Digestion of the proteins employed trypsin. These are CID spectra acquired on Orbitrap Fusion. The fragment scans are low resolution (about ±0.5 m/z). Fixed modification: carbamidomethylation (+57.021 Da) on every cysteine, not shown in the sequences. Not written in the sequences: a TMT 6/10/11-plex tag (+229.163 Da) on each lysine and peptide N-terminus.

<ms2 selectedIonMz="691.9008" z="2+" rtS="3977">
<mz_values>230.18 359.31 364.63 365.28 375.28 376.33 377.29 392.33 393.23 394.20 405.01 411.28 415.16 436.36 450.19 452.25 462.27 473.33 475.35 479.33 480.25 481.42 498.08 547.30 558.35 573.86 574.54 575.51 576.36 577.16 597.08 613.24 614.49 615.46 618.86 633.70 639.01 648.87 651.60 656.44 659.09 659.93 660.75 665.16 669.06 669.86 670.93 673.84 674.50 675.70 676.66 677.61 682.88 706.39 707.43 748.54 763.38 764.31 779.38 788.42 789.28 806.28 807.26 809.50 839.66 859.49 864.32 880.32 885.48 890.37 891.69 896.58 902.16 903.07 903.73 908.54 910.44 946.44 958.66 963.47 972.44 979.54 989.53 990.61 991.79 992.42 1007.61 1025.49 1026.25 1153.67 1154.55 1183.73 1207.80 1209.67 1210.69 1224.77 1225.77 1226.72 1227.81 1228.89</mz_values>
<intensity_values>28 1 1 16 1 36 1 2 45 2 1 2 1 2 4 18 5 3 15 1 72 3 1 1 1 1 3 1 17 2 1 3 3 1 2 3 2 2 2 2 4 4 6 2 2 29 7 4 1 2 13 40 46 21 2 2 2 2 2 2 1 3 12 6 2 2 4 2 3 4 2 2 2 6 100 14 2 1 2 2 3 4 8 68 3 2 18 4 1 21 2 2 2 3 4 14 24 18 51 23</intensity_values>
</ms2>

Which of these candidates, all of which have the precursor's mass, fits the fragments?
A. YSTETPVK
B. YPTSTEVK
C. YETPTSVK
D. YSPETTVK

It is D, YSPETTVK.

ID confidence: 99%
Peak annotations: 365.28 -> a1, 376.33 -> y1, 377.29 -> y1 13C, 393.23 -> b1, 394.20 -> b1 13C, 452.25 -> a2 or y6^2, 462.27 -> b2-18, 475.35 -> y2, 480.25 -> b2, 481.42 -> b2 13C, 576.36 -> y3, 577.16 -> y3 13C, 677.61 -> y4, 682.88 -> p-18^2, 706.39 -> b4, 707.43 -> b4 13C, 885.48 -> y6-18, 903.73 -> y6, 908.54 -> b6, 979.54 -> a7, 989.53 -> b7-18, 990.61 -> y7, 991.79 -> y7 13C, 1007.61 -> b7